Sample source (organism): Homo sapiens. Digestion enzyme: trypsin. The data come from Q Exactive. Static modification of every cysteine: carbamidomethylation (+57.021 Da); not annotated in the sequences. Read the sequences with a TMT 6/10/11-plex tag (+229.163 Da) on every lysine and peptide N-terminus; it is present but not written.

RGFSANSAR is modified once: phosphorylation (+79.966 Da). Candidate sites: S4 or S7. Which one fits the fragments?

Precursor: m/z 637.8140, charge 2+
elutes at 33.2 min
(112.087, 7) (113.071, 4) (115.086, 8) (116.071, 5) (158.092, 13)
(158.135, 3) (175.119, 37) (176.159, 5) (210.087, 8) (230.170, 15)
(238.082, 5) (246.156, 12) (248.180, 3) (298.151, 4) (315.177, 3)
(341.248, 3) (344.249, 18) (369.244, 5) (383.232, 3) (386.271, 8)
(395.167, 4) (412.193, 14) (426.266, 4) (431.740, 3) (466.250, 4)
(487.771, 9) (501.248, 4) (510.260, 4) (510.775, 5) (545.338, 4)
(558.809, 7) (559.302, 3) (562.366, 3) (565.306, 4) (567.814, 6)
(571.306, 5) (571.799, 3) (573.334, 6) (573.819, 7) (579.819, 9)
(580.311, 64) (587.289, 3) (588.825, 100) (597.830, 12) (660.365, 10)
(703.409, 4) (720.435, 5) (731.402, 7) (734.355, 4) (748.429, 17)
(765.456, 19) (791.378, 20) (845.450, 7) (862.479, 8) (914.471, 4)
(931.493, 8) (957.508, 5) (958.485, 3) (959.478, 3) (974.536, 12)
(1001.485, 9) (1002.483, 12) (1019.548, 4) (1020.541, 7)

Evidence: b6 2+ at 431.740, b5 at 748.429 and b6 at 862.479. Fits S7. Does not fit S4. The site of modification is S7; the peptide is RGFSANS[+79.9663]AR.

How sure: 99%
Explained peaks: 112.087 is immonium R-NH3 | 158.092 is y1-NH3 | 175.119 is y1 | 230.170 is cleaved tag | 246.156 is y2 | 315.177 is y3-H3PO4 | 386.271 is b1 | 426.266 is b2-NH3 | 431.740 is b6 2+ | 466.250 is b7-H3PO4 2+ | 562.366 is a3 | 573.334 is b3-NH3 | 587.289 is y6-H3PO4 | 588.825 is precursor-H3PO4 2+ | 660.365 is b4-NH3 | 720.435 is a5 | 731.402 is b5-NH3 | 734.355 is y7-H3PO4 | 748.429 is b5 | 791.378 is y8-H3PO4 | 845.450 is b6-NH3 | 862.479 is b6 | 931.493 is b7-H3PO4